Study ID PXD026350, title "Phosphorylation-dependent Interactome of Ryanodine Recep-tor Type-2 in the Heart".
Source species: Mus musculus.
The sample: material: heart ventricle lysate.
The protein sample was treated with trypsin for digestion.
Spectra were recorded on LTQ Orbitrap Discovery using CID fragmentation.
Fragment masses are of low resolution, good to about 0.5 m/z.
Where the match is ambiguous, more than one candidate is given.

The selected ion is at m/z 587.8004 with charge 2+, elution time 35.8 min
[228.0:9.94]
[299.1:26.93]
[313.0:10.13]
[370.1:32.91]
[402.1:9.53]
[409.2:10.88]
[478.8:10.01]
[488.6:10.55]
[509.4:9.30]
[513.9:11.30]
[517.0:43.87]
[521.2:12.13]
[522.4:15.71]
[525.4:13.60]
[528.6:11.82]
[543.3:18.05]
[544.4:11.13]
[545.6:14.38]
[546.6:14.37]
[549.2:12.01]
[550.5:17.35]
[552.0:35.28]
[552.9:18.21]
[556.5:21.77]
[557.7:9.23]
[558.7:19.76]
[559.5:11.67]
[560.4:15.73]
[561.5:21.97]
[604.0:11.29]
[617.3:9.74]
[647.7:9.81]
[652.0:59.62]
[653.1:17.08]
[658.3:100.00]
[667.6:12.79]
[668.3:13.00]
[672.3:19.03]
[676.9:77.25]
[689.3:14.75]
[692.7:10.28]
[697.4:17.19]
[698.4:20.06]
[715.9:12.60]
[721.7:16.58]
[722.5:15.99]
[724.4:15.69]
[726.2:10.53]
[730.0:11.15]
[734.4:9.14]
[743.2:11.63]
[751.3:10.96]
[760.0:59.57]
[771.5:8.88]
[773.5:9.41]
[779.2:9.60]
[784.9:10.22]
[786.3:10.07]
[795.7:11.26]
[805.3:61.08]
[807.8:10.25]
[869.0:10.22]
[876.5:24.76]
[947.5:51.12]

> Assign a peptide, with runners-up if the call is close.
(+57.02)-VAAAFPGDVDR
Estimated confidence: fairly confident, 85%

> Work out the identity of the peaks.
y6 (658.3), y7 (805.3), y8 (876.5), y9 (947.5), b2 (228.0), b3 (299.1), b4 (370.1), b5 (517.0), b8 (786.3)

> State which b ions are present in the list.
b2, b3, b4, b5 and b8.